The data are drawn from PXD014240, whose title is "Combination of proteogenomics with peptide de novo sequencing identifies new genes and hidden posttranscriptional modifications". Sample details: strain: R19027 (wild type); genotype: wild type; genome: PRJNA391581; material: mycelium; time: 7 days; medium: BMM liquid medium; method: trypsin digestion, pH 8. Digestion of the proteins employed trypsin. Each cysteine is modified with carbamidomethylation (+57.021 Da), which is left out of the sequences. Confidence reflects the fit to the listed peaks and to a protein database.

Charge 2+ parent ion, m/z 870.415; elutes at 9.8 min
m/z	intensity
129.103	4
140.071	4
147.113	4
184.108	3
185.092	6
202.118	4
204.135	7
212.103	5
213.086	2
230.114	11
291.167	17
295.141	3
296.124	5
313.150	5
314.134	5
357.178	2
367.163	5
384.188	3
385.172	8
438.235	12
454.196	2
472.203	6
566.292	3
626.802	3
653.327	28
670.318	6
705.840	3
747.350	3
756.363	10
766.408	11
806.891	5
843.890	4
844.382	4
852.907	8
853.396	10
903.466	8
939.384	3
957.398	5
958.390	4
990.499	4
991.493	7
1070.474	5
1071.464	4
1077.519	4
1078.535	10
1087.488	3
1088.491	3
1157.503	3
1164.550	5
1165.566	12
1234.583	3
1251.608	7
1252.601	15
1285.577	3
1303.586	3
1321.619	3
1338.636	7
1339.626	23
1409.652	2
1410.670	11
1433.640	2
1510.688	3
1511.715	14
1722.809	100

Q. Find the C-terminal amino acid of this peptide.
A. It is lysine (K).

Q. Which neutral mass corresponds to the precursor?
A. Subtract 1.00728 from the m/z and multiply the result by 2: 1738.815 Da.

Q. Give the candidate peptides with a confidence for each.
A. QTTASSSSSHISQFSGK
Probability: 0.99

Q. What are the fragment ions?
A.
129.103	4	y1-H2O
140.071	4	?
147.113	4	y1
184.108	3	?
185.092	6	?
202.118	4	a2
204.135	7	y2
212.103	5	b2-H2O
213.086	2	b2-NH3
230.114	11	b2
291.167	17	y3
295.141	3	?
296.124	5	?
313.150	5	b3-H2O
314.134	5	b3-NH3
357.178	2	?
367.163	5	?
384.188	3	b4-H2O
385.172	8	b4-NH3
438.235	12	y4
454.196	2	?
472.203	6	b5-NH3
566.292	3	y5
626.802	3	?
653.327	28	y6
670.318	6	?
705.840	3	?
747.350	3	y15-NH3++
756.363	10	?
766.408	11	y7
806.891	5	?
843.890	4	?
844.382	4	?
852.907	8	?
853.396	10	?
903.466	8	y8
939.384	3	?
957.398	5	b10-NH3
958.390	4	?
990.499	4	y9
991.493	7	?
1070.474	5	b11-NH3
1071.464	4	?
1077.519	4	y10
1078.535	10	?
1087.488	3	b11
1088.491	3	b11 isotope
1157.503	3	b12-NH3
1164.550	5	y11
1165.566	12	?
1234.583	3	y12-NH3
1251.608	7	y12
1252.601	15	?
1285.577	3	b13-NH3
1303.586	3	?
1321.619	3	y13-NH3
1338.636	7	y13
1339.626	23	?
1409.652	2	y14
1410.670	11	?
1433.640	2	?
1510.688	3	y15
1511.715	14	?
1722.809	100	?

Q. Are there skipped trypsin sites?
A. None were missed.

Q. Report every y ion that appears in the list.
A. y1, y2, y3, y4, y5, y6, y7, y8, y9, y10, y11, y12, y13, y14 and y15.